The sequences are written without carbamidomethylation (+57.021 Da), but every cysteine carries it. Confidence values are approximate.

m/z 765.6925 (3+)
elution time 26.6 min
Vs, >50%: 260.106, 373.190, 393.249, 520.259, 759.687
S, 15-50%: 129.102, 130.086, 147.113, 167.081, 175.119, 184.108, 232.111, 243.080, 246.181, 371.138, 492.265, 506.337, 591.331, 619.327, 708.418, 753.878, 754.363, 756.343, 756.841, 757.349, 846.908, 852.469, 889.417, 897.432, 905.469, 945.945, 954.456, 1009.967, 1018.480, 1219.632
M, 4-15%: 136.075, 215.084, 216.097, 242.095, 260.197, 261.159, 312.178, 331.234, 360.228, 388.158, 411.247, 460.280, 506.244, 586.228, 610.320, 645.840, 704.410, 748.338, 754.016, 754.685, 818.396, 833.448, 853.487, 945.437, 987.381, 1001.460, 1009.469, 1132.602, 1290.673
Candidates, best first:
1) QMQNTGESEASGNKEMIEALK	99%
Modifications: none; Elemental formula: C92H155N27O37S2; Mass error: +1.7 ppm; Matched intensity: 46%; Cleavages seen: 14 of 20; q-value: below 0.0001; Source protein: Interferon-induced protein with tetratricopeptide repeats 3 (IFIT3, O14879); Protein positions: 291-311; Protein's organism: Homo sapiens
What each peak is: 147.113: y1, 260.197: y2, 331.234: y3, 460.280: y4, 833.448: y7, 1132.602: y10, 1219.632: y11, 610.320: y11^2+, 1290.673: y12, 645.840: y12^2+, 753.878: y14^2+, 818.396: y15^2+, 846.908: y16^2+, 897.432: y17^2+, 954.456: y18^2+, 1018.480: y19^2+, 260.106: b2, 129.102: y1-H2O, 130.086: y1-NH3, 945.945: y18-NH3^2+, 1009.469: y19-H2O^2+, 1009.967: y19-NH3^2+, 242.095: b2-H2O, 243.080: b2-NH3, 371.138: b3-NH3, 586.228: b5-NH3, 987.381: b9-H2O, 232.111: a2, 759.687: precursor-H2O^3+, 216.097: int(NT)

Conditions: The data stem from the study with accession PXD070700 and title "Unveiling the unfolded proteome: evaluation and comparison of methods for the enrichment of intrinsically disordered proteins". The analysed material came from Homo sapiens. Conditions of this sample: strain: MDA-MB-231; material: cells; health: breast adenocarcinoma; medium: DMEM with 10% fetal bovine serum. Digestion of the proteins employed trypsin. Instrument: Orbitrap Exploris 240; fragmentation: HCD.